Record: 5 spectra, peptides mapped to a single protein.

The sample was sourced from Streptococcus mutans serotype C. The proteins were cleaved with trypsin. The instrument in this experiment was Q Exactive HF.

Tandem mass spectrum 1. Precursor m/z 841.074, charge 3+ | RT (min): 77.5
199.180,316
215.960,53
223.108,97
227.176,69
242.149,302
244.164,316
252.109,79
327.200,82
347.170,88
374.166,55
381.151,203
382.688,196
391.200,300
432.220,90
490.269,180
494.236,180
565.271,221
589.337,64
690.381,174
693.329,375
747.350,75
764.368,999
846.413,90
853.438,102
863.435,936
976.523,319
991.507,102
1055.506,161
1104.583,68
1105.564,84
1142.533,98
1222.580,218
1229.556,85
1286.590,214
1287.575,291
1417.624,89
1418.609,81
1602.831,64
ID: NHELAQAVIQMGSSSDYTVVM[Oxidation]PK - very strong, 99%
Peak labels: 764.368 b7, 863.435 b8, 693.329 b6, 976.523 b9, 244.164 y2, 242.149 internal-IQ, 391.200 y3, 565.271 b5, 1286.590 y12, 381.151 b3, 382.688 b7^2+, 490.269 y4, 494.236 b4, 690.381 y6, 1055.506 y9, 853.438 y7, 991.507 y9-CH4SO, 1142.533 y10, 432.220 b8^2+, 846.413 b8-NH3, 1417.624 y13, 347.170 b6^2+, 1229.556 y11, 327.200 y3-CH4SO, 252.109 b2, 747.350 b7-NH3, 1104.583 b10, 589.337 y5

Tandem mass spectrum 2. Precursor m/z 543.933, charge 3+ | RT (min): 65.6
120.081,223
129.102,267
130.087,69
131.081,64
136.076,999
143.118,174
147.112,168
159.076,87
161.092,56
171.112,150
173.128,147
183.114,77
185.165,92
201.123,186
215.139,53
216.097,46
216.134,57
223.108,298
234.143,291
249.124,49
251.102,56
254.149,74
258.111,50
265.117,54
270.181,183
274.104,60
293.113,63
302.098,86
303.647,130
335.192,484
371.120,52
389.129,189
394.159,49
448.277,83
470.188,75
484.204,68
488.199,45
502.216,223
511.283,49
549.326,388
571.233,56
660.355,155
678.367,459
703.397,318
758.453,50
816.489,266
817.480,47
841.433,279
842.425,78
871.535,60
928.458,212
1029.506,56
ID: LSADDVTSYETITSK - very strong, 99%
Peak labels: 136.076 immonium Y, 335.192 y3, 678.367 y6, 549.326 y5, 223.108 internal-SY-CO, 234.143 y2, 841.433 y7, 129.102 y1-H2O, 502.216 b5, 928.458 y8, 389.129 internal-SADD, 201.123 b2, 147.112 y1, 660.355 y6-H2O, 173.128 a2, 159.076 internal-SA, 302.098 internal-ADD, 448.277 y4, 183.114 b2-H2O, 254.149 b3-H2O, 130.087 y1-NH3, 484.204 b5-H2O, 131.081 internal-SA-CO, 293.113 internal-YE, 274.104 internal-SAD, 216.134 y2-H2O, 1029.506 y9, 251.102 internal-SY, 265.117 internal-YE-CO, 215.139 internal-TI, 394.159 internal-YET

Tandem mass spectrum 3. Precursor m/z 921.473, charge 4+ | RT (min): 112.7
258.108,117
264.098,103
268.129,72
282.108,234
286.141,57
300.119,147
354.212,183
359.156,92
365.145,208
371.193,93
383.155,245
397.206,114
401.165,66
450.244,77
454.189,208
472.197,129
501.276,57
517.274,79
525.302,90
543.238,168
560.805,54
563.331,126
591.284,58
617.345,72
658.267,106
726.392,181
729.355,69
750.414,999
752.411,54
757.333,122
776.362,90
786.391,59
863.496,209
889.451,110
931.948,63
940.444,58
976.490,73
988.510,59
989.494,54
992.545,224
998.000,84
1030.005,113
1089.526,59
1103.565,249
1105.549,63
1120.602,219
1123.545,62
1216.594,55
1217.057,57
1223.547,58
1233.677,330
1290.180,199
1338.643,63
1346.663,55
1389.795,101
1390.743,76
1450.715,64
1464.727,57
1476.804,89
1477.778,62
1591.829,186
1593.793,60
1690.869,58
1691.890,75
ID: DPSTAADVFSLPHDQLGQLVDSGVIQEIPQKYSK - very strong, 99%
Peak labels: 750.414 y6, 1233.677 y10, 1103.565 y9-NH3, 383.155 b4-H2O, 282.108 b3-H2O, 992.545 y8, 1120.602 y9, 863.496 y7, 454.189 b5-H2O, 1290.180 y23^2+, 1591.829 y14, 354.212 internal-PQK, 543.238 b6, 300.119 b3, 472.197 b5, 757.333 b8, 258.108 internal-QE, 397.206 y3, 658.267 b7, 1389.795 y12, 371.193 internal-IQE, 359.156 internal-TAAD, 525.302 y4, 1476.804 y13, 517.274 internal-PQKY, 617.345 y10^2+, 268.129 internal-PST-H2O, 401.165 b4, 1338.643 b13, 591.284 internal-PHDQL, 940.444 b18^2+, 1690.869 y15, 286.141 internal-PST, 1216.594 b24-H2O^2+, 560.805 y9^2+

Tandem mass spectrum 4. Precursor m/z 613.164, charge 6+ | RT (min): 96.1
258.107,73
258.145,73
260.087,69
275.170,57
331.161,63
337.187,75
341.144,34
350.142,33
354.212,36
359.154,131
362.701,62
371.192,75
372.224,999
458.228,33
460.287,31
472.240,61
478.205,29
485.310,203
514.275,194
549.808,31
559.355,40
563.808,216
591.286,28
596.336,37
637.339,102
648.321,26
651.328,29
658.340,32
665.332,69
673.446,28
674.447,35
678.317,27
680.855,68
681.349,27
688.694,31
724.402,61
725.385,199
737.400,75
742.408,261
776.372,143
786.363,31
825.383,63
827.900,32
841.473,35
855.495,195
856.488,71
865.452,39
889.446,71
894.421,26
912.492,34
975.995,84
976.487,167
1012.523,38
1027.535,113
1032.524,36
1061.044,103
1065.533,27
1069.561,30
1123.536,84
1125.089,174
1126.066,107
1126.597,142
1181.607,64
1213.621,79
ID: IKKDPSTAADVFSLPHDQLGQLVDSGVIQEIPQK - very strong, 99%
Peak labels: 372.224 y3, 742.408 y6, 563.808 b11^2+, 485.310 b4, 725.385 y6-NH3, 855.495 y7, 514.275 b10^2+, 1125.089 b21^2+, 1126.597 b11, 359.154 internal-TAAD, 1027.535 b10, 1061.044 b20^2+, 637.339 b12^2+, 975.995 b18^2+, 1213.621 y11, 371.192 internal-IQE, 737.400 b14^2+, 258.145 y2-NH3, 258.107 internal-QE, 260.087 internal-DSG, 680.855 b13^2+, 1181.607 b22^2+, 331.161 internal-STAA, 362.701 y6-H2O^2+, 724.402 y6-H2O, 275.170 y2, 596.336 y5-H2O, 354.212 y3-H2O, 1032.524 b19^2+, 841.473 b8, 350.142 internal-PHD, 549.808 y10^2+, 688.694 b19^3+, 478.205 internal-PHDQ, 591.286 internal-PHDQL

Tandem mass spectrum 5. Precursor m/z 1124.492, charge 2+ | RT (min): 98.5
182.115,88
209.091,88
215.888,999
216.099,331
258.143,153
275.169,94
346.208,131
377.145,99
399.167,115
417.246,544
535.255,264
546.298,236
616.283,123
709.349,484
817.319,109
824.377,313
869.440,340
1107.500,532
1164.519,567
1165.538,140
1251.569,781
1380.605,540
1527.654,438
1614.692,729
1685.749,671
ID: FGDGSVASFESGPWDYEAAQK - very strong, 99%
Peak labels: 1251.569 y11, 1614.692 y14, 1685.749 y15, 1164.519 y10, 417.246 y4, 1380.605 y12, 1107.500 y9, 709.349 y6, 1527.654 y13, 824.377 y7, 546.298 y5, 258.143 y2-NH3, 346.208 y3, 616.283 b7-H2O, 399.167 internal-PWD, 377.145 b4, 275.169 y2

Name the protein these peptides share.
Maltose/maltodextrin ABC transporter, sugar-binding protein MalX (malX, Q8DT28).

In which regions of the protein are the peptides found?
IKKDPSTAADVFSLPHDQLGQLVDSGVIQEIPQK (80-113), DPSTAADVFSLPHDQLGQLVDSGVIQEIPQKYSK (83-116), LSADDVTSYETITSK (155-169), FGDGSVASFESGPWDYEAAQK (241-261), NHELAQAVIQMGSSSDYTVVMPK (350-372).

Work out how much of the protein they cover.
Sequence coverage: 96/415 residues, 23%.